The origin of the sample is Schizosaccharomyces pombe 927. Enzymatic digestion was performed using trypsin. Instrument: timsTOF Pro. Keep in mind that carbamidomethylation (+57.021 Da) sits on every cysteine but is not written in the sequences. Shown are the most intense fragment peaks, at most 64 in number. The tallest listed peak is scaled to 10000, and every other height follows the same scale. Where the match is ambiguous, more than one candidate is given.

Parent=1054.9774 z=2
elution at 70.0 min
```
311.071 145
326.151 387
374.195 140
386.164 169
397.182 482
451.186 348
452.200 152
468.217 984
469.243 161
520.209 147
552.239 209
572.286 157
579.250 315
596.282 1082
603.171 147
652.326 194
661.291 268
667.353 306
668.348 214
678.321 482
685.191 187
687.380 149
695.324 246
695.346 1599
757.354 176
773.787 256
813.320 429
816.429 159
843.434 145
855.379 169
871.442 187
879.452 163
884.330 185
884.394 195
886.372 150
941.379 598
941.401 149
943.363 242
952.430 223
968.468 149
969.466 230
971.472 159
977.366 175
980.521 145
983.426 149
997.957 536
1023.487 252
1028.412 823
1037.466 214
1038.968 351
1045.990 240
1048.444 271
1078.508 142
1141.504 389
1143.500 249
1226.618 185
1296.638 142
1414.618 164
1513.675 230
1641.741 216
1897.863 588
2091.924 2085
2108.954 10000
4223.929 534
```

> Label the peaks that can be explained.
ion	m/z
b_3	326.15
b_4	397.18
b_5-NH3	451.19
b_5	468.22
y_4	552.24
b_6-NH3	579.25
b_6	596.28
a_7	667.35
b_7-NH3	678.32
b_7	695.35
y_13(2+)	757.35
y_6	813.32
b_8	855.38
y_8	941.38
b_9	968.47
y_18(2+)	997.96
y_9	1028.41
precursor-H2O(2+)	1045.99
y_10	1141.50
b_13	1296.64
y_12	1414.62
y_13	1513.68
y_14	1641.74
y_17	1897.86
precursor	2108.95

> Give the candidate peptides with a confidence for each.
NPNAAQVCILSGANM[Oxidation]DFDR
ID confidence: 0.99
Also possible: n/a

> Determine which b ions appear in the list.
b3, b4, b5, b6, b7, b8, b9 and b13.

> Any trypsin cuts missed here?
Missed sites: 0.

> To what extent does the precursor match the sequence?
We calculate m/z 1054.9780, so the error is -0.6 ppm.

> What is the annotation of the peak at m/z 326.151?
m/z 326.151, ion b_3, the first 3 residues (NPN), charge 1+.